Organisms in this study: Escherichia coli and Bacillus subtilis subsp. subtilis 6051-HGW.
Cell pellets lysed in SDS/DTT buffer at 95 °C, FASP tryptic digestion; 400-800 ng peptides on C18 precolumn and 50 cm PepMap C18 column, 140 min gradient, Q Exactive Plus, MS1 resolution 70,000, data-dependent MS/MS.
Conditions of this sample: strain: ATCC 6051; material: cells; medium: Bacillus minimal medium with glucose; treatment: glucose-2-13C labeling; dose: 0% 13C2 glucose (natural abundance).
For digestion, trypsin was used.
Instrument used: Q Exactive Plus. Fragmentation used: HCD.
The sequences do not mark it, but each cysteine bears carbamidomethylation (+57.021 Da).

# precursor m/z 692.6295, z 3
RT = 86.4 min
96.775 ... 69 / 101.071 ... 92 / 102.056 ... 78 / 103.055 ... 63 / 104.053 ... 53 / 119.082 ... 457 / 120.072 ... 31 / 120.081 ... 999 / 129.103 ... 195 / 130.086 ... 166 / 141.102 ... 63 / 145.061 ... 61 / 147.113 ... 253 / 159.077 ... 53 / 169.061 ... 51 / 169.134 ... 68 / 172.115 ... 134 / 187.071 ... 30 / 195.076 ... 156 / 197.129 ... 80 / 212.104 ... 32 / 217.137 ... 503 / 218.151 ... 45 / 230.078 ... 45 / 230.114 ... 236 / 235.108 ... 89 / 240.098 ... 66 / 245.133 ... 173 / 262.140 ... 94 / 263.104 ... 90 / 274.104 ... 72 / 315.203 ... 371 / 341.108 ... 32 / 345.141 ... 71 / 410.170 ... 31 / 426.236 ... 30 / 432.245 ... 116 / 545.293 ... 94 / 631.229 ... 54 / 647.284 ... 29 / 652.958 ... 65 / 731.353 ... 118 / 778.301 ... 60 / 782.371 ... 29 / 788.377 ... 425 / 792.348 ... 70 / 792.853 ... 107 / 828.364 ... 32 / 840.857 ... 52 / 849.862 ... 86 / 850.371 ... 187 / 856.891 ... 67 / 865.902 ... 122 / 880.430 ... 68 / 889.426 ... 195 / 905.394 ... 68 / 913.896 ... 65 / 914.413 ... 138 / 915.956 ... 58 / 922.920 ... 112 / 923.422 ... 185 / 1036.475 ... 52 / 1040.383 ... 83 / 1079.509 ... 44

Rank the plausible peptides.
* SGEQGGDFFDFTGGETEPAK | almost certain, 99%

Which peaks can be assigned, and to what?
imm(F) = 120.081 | y(8) = 788.377 | y(3) = 315.203 | y(1) = 147.113 | y(1)-H2O = 129.103 | y(9) = 889.426 | y(1)-NH3 = 130.086 | y(7) = 731.353 | y(5) = 545.293 | imm(Q) = 101.071 | b(10) = 1040.383 | imm(E) = 102.056 | b(3) = 274.104 | internal TGGE = 345.141 | b(2) = 145.061 | b(8) = 778.301 | b(7) = 631.229 | internal GGD = 230.078 | y(2) = 218.151 | internal DFF = 410.170 | y(4)-H2O = 426.236

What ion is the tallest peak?
m/z: 120.081 | Ion: imm(F) | Description: the immonium ion of phenylalanine

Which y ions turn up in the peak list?
y1, y2, y3, y5, y7, y8 and y9.

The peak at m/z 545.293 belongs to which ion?
Peak at m/z 545.293, assigned y(5): the last 5 residues (TEPAK), charge 1+.